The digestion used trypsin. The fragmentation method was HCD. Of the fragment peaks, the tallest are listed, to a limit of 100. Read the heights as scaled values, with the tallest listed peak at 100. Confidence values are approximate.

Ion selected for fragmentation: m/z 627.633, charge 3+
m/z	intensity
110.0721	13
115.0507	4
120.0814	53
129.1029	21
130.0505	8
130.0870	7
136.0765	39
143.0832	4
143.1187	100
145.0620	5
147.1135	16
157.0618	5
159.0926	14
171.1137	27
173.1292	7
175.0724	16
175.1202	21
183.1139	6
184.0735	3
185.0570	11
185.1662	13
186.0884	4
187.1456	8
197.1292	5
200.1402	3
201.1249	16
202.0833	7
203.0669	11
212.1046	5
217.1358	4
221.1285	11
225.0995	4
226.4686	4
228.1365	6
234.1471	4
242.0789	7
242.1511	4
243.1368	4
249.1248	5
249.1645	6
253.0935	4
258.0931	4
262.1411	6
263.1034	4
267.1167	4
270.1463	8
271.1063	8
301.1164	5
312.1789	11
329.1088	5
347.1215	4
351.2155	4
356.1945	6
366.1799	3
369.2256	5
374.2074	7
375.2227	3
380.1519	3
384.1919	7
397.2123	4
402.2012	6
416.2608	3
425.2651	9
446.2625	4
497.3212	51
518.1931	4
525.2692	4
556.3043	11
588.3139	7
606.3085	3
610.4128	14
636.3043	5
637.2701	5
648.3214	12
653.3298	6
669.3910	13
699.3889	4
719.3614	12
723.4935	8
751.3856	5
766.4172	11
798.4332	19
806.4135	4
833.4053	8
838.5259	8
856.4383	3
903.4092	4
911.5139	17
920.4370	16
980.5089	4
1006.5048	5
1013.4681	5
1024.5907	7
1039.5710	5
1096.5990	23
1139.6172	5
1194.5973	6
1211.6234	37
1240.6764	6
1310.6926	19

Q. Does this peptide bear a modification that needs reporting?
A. Nope.

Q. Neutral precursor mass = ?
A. The calculation (m/z − 1.00728) × 3 returns 1879.877 Da.

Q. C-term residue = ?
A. Lysine, i.e. K.

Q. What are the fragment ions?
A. y1 = 147.1135, y4 = 497.3212, y4(2+) = 249.1645, y5 = 610.4128, y6 = 723.4935, y7 = 838.5259, y8 = 1024.5907, y9 = 1139.6172, y10 = 1240.6764, b2 = 203.0669, b4 = 347.1215, y1-H2O = 129.1029, y1-NH3 = 130.0870, b2-H2O = 185.0570, b3-H2O = 242.0789, b4-H2O = 329.1088, a2 = 175.0724, int(PPR) = 351.2155, int(TDWD) = 518.1931, Y immonium = 136.0765, W immonium = 159.0926

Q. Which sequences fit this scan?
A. DSGSMYTDWDILPPRK
Assignment confidence: 0.99
Apparently also in the isolation window: AVGGSSLVDGQLELMLHR, charge 3, m/z 628.00; its peaks: b2 = 171.1137, y1 = 175.1202, b3 = 228.1365, y2 = 312.1789, y3 = 425.2651, y4 = 556.3043, y5 = 669.3910, y6 = 798.4332, y7 = 911.5139, y8 = 1039.5710, y9 = 1096.5990, y10 = 1211.6234, y11 = 1310.6926